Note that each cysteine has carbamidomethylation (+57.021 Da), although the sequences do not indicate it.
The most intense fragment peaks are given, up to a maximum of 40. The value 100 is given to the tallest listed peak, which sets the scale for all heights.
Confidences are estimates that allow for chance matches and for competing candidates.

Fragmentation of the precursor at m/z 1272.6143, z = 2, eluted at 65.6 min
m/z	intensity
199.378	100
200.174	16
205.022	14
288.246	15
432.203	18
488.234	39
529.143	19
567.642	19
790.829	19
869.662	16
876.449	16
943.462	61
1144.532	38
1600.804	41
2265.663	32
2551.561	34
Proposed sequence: NSPSTEQSLTELISNPSIGTPEDK [60%]
Fragment assignments: 943.462 -> y9; 1600.804 -> y15; 488.234 -> y4; 1144.532 -> y11

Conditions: The biological material was derived from Schistosoma mansoni. The protease here was trypsin. The instrument was Q Exactive HF.